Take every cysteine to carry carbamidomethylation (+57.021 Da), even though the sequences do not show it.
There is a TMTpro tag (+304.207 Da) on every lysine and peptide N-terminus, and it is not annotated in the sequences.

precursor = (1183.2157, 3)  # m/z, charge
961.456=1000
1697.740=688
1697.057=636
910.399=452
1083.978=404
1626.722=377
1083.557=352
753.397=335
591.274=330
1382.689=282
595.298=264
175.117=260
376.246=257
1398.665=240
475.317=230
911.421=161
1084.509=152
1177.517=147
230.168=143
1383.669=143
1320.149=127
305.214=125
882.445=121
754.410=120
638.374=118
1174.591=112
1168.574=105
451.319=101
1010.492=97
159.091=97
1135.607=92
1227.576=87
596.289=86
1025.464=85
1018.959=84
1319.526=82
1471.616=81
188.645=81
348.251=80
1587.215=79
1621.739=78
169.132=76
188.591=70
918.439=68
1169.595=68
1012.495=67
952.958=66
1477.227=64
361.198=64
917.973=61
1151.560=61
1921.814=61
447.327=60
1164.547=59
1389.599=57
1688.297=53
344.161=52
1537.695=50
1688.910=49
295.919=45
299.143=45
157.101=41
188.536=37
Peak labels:
m/z 175.117: y1
m/z 361.198: y2
m/z 595.298: y4
m/z 910.399: y6
m/z 1025.464: y7
m/z 591.274: y8²⁺
m/z 961.456: y15²⁺
m/z 1018.959: y16²⁺
m/z 376.246: b1
m/z 475.317: b2
m/z 638.374: b3
m/z 753.397: b4
m/z 882.445: b5
m/z 1010.492: b6
m/z 1168.574: b8
m/z 1382.689: b10
m/z 1626.722: b12
m/z 1621.739: y12-NH3
m/z 952.958: y15-NH3²⁺
m/z 1389.599: y23-NH3²⁺
m/z 1151.560: b8-NH3
m/z 348.251: a1
m/z 447.327: a2
m/z 1177.517: p-NH3³⁺
m/z 159.091: imm W
m/z 305.214: whole tag
Best match: AVYDEQGTVDEDSPVLTQDRDWEAYWR 99%
Elemental formula: C150[13C]7H228N38[15N]2O54
Calculated monoisotopic mass: 3546.6500 Da
Error: -7.0 ppm
Explained intensity: 51%
Backbone bonds with an ion: 16 of 26
Source protein: DnaJ homolog subfamily C member 9 (DNAJC9, Q8WXX5)
Position in protein: 76-102
Taxon: Homo sapiens
Observed mass: 3546.625 Da
Order not shown by the fragments: G7-T8, V9-D10, S13-D19, W22-E23, A24-Y25

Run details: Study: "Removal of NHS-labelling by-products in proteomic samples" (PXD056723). Organisms in this study: Homo sapiens and Bos taurus. Experimental condition: strain: Expi293; material: cell line tryptic peptides; treatment: Tris quench. The protease here was trypsin. Which instrument and fragmentation? Orbitrap Ascend and HCD.